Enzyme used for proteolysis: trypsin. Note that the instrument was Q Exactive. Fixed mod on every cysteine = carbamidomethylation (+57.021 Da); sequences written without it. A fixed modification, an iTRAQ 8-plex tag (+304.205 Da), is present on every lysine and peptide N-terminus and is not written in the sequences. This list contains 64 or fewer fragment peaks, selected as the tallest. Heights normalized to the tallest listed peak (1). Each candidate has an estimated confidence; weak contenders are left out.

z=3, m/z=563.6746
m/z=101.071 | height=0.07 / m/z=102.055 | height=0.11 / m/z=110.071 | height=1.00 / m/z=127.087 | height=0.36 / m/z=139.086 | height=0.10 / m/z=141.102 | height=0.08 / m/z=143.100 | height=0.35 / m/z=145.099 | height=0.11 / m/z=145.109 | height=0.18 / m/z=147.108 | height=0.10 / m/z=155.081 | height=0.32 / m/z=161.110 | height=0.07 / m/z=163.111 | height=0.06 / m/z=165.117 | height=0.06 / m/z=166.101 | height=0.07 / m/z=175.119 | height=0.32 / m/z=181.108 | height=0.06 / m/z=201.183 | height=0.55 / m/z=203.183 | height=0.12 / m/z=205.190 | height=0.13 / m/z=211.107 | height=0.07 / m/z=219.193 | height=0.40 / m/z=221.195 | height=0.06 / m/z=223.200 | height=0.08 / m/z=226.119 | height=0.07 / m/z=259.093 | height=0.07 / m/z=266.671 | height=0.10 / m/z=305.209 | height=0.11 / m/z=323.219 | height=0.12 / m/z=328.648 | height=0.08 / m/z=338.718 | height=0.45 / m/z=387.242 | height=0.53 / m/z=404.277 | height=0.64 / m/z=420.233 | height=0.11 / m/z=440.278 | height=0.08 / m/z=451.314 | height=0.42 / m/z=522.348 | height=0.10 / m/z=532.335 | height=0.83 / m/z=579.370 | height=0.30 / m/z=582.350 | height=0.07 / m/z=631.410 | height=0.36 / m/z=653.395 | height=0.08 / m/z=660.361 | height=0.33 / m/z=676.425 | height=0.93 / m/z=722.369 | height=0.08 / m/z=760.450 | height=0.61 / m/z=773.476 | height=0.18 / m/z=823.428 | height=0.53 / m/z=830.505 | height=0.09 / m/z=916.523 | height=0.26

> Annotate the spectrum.
451.314 is y1 | 522.348 is y2 | 579.370 is y3 | 676.425 is y4 | 338.718 is y4++ | 773.476 is y5 | 387.242 is y5++ | 830.505 is y6 | 404.277 is b1 | 532.335 is b2 | 631.410 is b3 | 760.450 is b4 | 916.523 is b6 | 127.087 is GP-CO internal | 155.081 is GP internal | 101.071 is immonium Q | 102.055 is immonium E | 305.209 is tag ion

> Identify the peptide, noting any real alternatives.
VQVEVGPPGAK
Posterior probability: 99%